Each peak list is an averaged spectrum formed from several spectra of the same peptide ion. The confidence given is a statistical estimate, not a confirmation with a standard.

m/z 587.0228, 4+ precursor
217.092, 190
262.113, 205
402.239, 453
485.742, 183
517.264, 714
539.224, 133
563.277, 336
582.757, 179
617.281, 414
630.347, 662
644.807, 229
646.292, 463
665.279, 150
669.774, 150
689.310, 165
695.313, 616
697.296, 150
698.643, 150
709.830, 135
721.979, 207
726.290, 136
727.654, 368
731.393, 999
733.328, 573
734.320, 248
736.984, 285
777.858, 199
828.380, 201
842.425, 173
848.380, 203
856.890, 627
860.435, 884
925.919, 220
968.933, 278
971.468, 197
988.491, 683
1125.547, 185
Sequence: FNFSHGTHEYHQETLDNLR
How sure: 99%
Chemical formula: C103H145N31O33 | Theoretical neutral mass: 2344.0621 Da | Matched intensity: 78% | Order not fixed by the main ion series: H8-E9, N17-R19
Peak annotations:
ion	m/z
y3	402.24
y4	517.26
y5	630.35
y6	731.39
y7	860.44
y8	988.49
y9	1125.55
y9²⁺	563.28
y10²⁺	644.81
y12²⁺	777.86
y13²⁺	828.38
y14²⁺	856.89
y15³⁺	617.28
y16²⁺	968.93
y16³⁺	646.29
y17³⁺	695.31
y18³⁺	733.33
b2	262.11
y7-H2O	842.43
y8-NH3	971.47
y8-H2O²⁺	485.74
y14-NH3²⁺	848.38
precursor-NH3⁴⁺	582.76

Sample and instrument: Sample: Zea mays. Frag. method: CID.